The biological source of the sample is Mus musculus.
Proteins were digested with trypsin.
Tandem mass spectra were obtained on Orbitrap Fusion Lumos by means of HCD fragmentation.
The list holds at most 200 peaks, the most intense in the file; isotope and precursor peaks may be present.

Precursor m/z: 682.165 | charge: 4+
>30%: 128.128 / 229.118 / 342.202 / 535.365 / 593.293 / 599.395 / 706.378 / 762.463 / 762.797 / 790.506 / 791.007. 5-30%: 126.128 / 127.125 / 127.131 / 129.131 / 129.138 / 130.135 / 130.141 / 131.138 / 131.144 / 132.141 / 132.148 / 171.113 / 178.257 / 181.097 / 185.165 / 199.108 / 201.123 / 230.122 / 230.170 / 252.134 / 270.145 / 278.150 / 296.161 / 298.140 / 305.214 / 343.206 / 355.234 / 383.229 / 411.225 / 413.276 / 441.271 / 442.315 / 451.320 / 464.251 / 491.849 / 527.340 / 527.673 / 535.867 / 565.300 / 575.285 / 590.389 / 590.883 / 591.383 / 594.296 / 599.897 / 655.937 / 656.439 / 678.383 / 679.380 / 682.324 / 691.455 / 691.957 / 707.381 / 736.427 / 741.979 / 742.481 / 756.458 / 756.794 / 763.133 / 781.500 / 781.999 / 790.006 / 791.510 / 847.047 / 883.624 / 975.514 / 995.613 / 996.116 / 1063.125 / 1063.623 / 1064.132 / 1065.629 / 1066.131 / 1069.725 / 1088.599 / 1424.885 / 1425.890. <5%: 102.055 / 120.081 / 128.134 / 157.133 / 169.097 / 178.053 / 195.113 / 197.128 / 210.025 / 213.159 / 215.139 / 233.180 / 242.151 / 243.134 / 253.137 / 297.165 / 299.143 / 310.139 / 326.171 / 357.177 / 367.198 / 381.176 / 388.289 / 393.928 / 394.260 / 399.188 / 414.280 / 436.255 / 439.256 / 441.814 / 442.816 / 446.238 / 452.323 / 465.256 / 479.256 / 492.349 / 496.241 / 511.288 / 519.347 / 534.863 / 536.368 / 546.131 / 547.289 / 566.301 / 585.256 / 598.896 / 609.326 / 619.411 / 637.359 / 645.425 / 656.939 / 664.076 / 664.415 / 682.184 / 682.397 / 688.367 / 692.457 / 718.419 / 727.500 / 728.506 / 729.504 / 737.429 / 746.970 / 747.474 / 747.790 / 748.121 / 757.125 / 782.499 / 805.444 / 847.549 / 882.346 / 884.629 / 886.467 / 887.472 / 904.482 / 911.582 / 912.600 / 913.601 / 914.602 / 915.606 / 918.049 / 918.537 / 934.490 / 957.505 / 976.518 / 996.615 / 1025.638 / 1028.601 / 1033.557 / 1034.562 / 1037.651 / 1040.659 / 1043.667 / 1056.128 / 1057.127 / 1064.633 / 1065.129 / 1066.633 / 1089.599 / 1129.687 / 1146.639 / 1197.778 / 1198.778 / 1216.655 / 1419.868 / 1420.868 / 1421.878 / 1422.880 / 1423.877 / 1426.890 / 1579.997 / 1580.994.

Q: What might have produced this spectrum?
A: VELVPPTPAEIPTAIQSVK(+304.21)K(+304.21), probability 99%

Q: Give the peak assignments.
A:
- 102.06: Imm-E
- 126.13: reporter
- 127.13: reporter
- 127.13: reporter
- 128.13: reporter
- 128.13: reporter
- 129.13: reporter
- 129.14: reporter
- 130.14: reporter
- 130.14: reporter
- 131.14: reporter
- 131.14: reporter
- 132.14: reporter
- 132.15: reporter
- 169.10: internal PA
- 171.11: internal PT-CO
- 181.10: internal PT-H2O
- 185.17: internal LV-CO
- 195.11: internal PP
- 197.13: internal VP
- 199.11: internal PT
- 201.12: a_2
- 213.16: internal LV
- 215.14: internal EL-CO
- 229.12: b_2
- 230.12: b_2 isotope
- 242.15: internal IQ
- 243.13: internal EL
- 252.13: internal TPA-H2O
- 253.14: internal TPA-H2O isotope
- 270.15: internal TPA
- 278.15: internal PPT-H2O
- 296.16: internal PPT
- 297.17: internal PPT isotope
- 298.14: internal PAE
- 299.14: internal PAE isotope
- 305.21: tag ion
- 342.20: b_3
- 343.21: b_3 isotope
- 367.20: internal PTPA
- 383.23: internal IPTA
- 399.19: internal TPAE
- 411.23: internal PAEI
- 413.28: a_4
- 414.28: a_4 isotope
- 439.26: internal ELVP
- 441.27: b_4
- 442.32: y_2^2
- 442.82: y_2^2 isotope
- 451.32: y_1
- 452.32: y_1 isotope
- 464.25: internal PPTPA
- 465.26: internal PPTPA isotope
- 491.85: y_3^2
- 492.35: y_3^2 isotope
- 496.24: internal PTPAE
- 511.29: internal PTAIQ
- 527.34: y_9^3
- 527.67: y_9^3 isotope
- 535.37: y_4^2
- 535.87: y_4^2 isotope
- 536.37: y_4^2 2nd isotope
- 590.39: y_5-H2O^2
- 590.88: y_5-NH3^2
- 591.38: y_5-NH3^2 isotope
- 593.29: internal PPTPAE
- 594.30: internal PPTPAE isotope
- 599.40: y_5^2
- 599.90: y_5^2 isotope
- 609.33: internal PTPAEI
- 619.41: internal SVK(+304.21)
- 655.94: y_6^2
- 656.44: y_6^2 isotope
- 656.94: y_6^2 2nd isotope
- 664.08: y_13^3
- 664.42: y_13^3 isotope
- 691.46: y_7^2
- 691.96: y_7^2 isotope
- 692.46: y_7^2 2nd isotope
- 718.42: b_7-H2O
- 736.43: b_7
- 737.43: b_7 isotope
- 741.98: y_8^2
- 742.48: y_8^2 isotope
- 747.47: internal QSVK(+304.21)
- 762.46: y_16^3
- 762.80: y_16^3 isotope
- 763.13: y_16^3 2nd isotope
- 781.50: y_9-H2O^2
- 782.00: y_9-H2O^2 isotope
- 782.50: y_9-H2O^2 2nd isotope
- 790.51: y_9^2
- 791.01: y_9^2 isotope
- 791.51: y_9^2 2nd isotope
- 847.05: y_10^2
- 847.55: y_10^2 isotope
- 883.62: y_2
- 884.63: y_2 isotope
- 995.61: y_13^2
- 996.12: y_13^2 isotope
- 996.62: y_13^2 2nd isotope
- 1033.56: b_10
- 1034.56: b_10 isotope
- 1069.73: y_4
- 1146.64: b_11
- 1197.78: y_5
- 1198.78: y_5 isotope
- 1580.00: y_9
- 1580.99: y_9 isotope